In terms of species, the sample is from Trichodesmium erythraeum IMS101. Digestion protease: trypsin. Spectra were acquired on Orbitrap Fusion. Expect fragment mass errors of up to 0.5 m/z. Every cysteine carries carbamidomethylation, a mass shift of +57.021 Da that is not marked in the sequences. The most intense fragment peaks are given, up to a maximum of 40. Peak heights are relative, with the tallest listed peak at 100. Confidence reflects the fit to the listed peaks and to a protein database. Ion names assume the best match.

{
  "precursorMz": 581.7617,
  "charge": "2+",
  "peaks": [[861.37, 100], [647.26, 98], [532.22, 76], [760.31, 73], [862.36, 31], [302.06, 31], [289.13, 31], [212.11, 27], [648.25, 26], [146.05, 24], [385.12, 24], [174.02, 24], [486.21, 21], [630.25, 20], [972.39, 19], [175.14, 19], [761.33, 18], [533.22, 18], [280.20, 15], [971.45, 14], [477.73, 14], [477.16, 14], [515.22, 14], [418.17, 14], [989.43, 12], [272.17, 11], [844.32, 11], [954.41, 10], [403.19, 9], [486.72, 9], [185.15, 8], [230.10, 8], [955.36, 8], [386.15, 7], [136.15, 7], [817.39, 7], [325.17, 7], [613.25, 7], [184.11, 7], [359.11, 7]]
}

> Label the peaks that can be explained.
| m/z | ion |
|---|---|
| 289.13 | y2 +NR |
| 418.17 | y3 +E |
| 532.22 | y4 +N |
| 647.26 | y5 +D |
| 760.31 | y6 +L |
| 861.37 | y7 +T |
| 989.43 | y8 +Q |
| 174.02 | b1 +[+42.0106]-M |
| 302.06 | b2 +Q |
| 403.19 | b3 +T |
| 272.17 | y2-NH3 |
| 515.22 | y4-NH3 |
| 630.25 | y5-NH3 |
| 844.32 | y7-NH3 |
| 971.45 | y8-H2O |
| 972.39 | y8-NH3 |
| 486.21 | y8-H2O^2+ |
| 385.12 | b3-H2O |
| 613.25 | b5-H2O |
| 146.05 | a1 |
| 533.22 | y4 13C |
| 648.25 | y5 13C |
| 761.33 | y6 13C |
| 862.36 | y7 13C |

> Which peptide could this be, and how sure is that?
[+42.0106]-MQTLDNENR (confidence 99%)

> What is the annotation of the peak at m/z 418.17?
Ion y3 is the peak at m/z 418.17: the last 3 residues (ENR), charge 1+.

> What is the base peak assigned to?
The identity of the m/z 861.37 peak is y7: the last 7 residues (TLDNENR), charge 1+.